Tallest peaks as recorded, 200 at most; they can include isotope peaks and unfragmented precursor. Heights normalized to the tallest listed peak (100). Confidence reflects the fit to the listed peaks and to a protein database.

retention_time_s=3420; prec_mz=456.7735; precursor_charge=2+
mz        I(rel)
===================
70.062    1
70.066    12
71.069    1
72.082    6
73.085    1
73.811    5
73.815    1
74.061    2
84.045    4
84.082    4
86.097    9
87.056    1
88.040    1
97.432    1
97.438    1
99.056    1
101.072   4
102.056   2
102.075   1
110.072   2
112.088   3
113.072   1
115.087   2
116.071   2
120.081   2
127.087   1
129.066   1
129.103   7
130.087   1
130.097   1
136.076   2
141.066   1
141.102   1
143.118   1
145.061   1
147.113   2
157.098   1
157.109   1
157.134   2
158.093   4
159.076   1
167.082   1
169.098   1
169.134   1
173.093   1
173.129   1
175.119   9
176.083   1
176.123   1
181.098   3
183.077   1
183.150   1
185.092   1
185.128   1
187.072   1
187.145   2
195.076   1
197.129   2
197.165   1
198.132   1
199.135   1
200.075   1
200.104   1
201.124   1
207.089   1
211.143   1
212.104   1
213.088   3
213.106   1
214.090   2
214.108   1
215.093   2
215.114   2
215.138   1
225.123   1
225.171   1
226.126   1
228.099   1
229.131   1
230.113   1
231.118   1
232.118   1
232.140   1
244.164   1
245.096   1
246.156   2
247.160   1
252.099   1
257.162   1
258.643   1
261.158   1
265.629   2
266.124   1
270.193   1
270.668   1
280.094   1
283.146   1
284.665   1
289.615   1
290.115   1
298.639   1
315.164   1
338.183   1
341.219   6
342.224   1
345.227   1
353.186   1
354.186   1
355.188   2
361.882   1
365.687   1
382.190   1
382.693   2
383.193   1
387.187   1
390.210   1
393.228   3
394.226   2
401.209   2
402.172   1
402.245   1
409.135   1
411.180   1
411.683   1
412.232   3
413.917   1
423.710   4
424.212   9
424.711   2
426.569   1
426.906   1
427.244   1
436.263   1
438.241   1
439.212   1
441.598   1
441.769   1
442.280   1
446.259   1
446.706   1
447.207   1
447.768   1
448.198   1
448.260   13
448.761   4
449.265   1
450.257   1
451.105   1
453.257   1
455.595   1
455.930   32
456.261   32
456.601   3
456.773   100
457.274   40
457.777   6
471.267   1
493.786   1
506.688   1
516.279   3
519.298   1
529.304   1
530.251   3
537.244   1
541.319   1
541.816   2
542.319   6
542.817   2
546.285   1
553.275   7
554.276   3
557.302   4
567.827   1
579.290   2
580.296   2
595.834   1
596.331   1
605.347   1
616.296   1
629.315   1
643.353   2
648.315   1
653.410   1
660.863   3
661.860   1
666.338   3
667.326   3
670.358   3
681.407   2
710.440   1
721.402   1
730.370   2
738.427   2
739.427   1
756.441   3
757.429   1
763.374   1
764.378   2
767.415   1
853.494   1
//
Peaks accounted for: 175.119 -> y(1)+ +R, 232.140 -> y(2)+ +G, 345.227 -> y(3)+ +I, 442.280 -> y(4)+ +P, 643.353 -> y(6)+ +NS, 756.441 -> y(7)+ +L, 270.193 -> b(2)+ +RL, 471.267 -> b(4)+ +NS, 284.665 -> b(5)++ +P, 681.407 -> b(6)+ +I, 738.427 -> b(7)+ +G, 157.109 -> y(1)-H2O+, 158.093 -> y(1)-NH3+, 215.114 -> y(2)-NH3+, 453.257 -> b(4)-H2O+, 721.402 -> b(7)-NH3+, 653.410 -> a(6)+, 447.768 -> prec-H2O++, 448.260 -> prec-NH3++, 456.773 -> prec++, 70.066 -> imm(P), 86.097 -> imm(L/I), 87.056 -> imm(N), 112.088 -> imm(R-NH3), 71.069 -> imm(P) isotope, 176.123 -> y(1)+ isotope, 448.761 -> prec-NH3++ isotope, 449.265 -> prec-NH3++ 2nd isotope, 457.274 -> prec++ isotope, 457.777 -> prec++ 2nd isotope, 739.427 -> b(7)+ isotope
Proposed peptides:
- RLNSPIGR [0.99]
PTMs: none
Molecular formula: C38H69N15O11
Error: +2.6 ppm
Explained intensity: 42%
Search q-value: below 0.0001
Protein match: DNA-directed RNA polymerase II subunit RPB2 (Polr2b, Q8CFI7)
Taxon: Mus musculus

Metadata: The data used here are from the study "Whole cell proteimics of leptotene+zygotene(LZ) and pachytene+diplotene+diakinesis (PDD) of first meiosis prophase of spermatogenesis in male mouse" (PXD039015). Material from Mus musculus was analysed. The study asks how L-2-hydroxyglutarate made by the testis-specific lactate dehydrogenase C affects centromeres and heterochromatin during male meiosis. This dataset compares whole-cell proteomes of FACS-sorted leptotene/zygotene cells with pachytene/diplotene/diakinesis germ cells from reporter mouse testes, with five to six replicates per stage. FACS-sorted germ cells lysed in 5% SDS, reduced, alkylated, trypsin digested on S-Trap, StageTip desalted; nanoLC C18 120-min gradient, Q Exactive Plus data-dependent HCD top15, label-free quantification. Digested with trypsin. Precursors were fragmented using HCD; instrument: Q Exactive Plus.